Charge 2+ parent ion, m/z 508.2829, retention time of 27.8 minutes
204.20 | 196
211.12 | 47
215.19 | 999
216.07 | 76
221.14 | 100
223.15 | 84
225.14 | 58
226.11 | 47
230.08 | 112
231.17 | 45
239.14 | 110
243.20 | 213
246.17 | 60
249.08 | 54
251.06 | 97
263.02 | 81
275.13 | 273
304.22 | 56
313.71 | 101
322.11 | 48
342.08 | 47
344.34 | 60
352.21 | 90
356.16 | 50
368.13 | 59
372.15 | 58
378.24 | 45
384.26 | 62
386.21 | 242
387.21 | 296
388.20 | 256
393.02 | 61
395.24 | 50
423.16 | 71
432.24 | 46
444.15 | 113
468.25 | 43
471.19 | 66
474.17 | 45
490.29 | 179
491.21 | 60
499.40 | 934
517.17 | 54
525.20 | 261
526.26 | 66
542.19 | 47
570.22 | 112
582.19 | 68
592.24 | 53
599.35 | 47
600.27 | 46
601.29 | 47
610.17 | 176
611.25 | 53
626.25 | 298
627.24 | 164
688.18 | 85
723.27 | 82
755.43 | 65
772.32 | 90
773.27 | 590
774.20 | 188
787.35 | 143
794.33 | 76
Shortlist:
1. EIFTHIAGK (99%)
Chemical formula: C47H74N12O13; Intensity explained: 59%; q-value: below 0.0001; Source protein: tRNA dimethylallyltransferase (miaA, O31795); Location: 303-311; Neutral mass: 1014.551 Da; Residues the ladder does not order: E1-I2, H5-I6, G8-K9
Peaks accounted for: y2 204.20; a2 215.19; b2-H2O 225.14; b2 243.20; y5^2 263.02; y3 275.13; y6^2 313.71; b3-H2O 372.15; y7^2 387.21; precursor-H2O^2 499.40; y5 525.20; y5 isotope 526.26; b5-H2O 610.17; b5-H2O isotope 611.25; y6 626.25; b6-H2O 723.27; y7-H2O 755.43; y7 773.27; y7 isotope 774.20; b7-H2O 794.33

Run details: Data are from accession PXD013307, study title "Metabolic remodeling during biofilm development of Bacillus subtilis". Sample: Bacillus subtilis subsp. subtilis NCIB 3610 = ATCC 6051 = DSM 10. The digesting enzyme was trypsin. Fragmentation | HCD. Fragments were measured at unit resolution, so match them within 0.5 m/z.